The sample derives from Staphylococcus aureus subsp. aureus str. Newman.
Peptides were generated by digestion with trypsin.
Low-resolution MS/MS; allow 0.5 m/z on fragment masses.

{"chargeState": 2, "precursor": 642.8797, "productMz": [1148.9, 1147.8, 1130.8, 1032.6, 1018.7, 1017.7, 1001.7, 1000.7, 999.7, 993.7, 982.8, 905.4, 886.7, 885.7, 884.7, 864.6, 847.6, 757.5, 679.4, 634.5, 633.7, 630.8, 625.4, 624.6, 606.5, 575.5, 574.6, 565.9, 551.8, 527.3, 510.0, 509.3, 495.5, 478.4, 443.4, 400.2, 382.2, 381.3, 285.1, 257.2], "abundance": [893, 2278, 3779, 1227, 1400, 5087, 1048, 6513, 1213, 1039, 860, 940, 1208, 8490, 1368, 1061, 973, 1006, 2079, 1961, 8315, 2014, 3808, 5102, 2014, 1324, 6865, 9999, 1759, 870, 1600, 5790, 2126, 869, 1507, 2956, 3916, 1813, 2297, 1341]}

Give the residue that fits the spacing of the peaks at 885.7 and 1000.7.
The spacing comes out at 115.0. That corresponds to aspartate (D), residue mass 115.0.

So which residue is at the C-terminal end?
Residue: lysine (K).

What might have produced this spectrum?
HFDLR[Label:13C(6)15N(4)]PAGIIK[Label:13C(6)15N(2)]
Chance of being right: 99%

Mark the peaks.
{"381.3": "y3", "606.5": "y6", "885.7": "y8", "443.4": "y8(2+)", "1000.7": "y9", "1147.8": "y10", "574.6": "y10(2+)", "285.1": "b2", "400.2": "b3", "679.4": "b5", "847.6": "b7", "1017.7": "b9", "1130.8": "b10", "565.9": "b10(2+)", "982.8": "y9-18", "382.2": "b3-18", "495.5": "b4-18", "999.7": "b9-18", "257.2": "a2", "509.3": "y5 or b9(2+)", "633.7": "precursor-18(2+)", "886.7": "y8 13C", "1001.7": "y9 13C", "1018.7": "b9 13C", "1148.9": "y10 13C"}

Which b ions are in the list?
b2, b3, b5, b7, b9 and b10.

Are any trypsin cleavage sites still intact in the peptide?
None were missed.

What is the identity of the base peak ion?
Ion b10(2+) is the peak at m/z 565.9: the first 10 residues (HFDLRPAGII), charge 2+.